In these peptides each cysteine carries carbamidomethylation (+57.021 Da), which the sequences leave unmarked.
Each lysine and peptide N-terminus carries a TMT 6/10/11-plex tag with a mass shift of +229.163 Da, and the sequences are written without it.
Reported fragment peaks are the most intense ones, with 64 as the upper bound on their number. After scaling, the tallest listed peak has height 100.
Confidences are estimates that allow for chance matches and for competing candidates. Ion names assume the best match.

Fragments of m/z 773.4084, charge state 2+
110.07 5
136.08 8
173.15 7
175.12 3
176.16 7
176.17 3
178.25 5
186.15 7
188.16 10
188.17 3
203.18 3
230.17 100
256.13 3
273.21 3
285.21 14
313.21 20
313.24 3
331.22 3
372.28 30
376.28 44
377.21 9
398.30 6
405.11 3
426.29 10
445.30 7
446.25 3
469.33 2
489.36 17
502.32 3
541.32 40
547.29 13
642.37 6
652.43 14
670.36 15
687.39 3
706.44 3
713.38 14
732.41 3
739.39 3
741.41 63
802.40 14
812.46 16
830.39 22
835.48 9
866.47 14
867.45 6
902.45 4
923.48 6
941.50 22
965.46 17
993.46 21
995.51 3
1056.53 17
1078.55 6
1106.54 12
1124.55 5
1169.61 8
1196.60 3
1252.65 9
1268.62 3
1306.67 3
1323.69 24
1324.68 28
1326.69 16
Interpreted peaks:
376.28	y1 +K
489.36	y2 +L
652.43	y3 +Y
812.46	y4 +C
941.50	y5 +E
1056.53	y6 +D
1169.61	y7 +I
377.21	b1 +M(+15.99)
923.48	y5-H2O
426.29	b2-CH4SO
541.32	b3-CH4SO
670.36	b4-CH4SO
830.39	b5-CH4SO
993.46	b6-CH4SO
1106.54	b7-CH4SO
741.41	precursor-CH4SO²⁺
405.11	int(DEC)
136.08	imm Y
230.17	tag ion
Likeliest peptide: M(+15.99)IDECYLK
Certainty: firm
Molecular formula: C62[13C]8H114N12[15N]2O20S2; Theoretical neutral mass: 1544.7984 Da; Cleavages seen: 7 of 7; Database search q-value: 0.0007; Protein: ATP-dependent zinc metalloprotease FtsH (ftsH, B8FZD0); Observed mass: 1544.802 Da

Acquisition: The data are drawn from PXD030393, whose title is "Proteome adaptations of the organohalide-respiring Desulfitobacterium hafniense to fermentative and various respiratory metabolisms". organism=Desulfitobacterium hafniense DCB-2. The sample: strain: DCB-2; material: cells; extract: OFF-Gel peptide fraction; fraction: 01. The protein sample was treated with trypsin for digestion. Data were collected with HCD fragmentation on Orbitrap Fusion Lumos.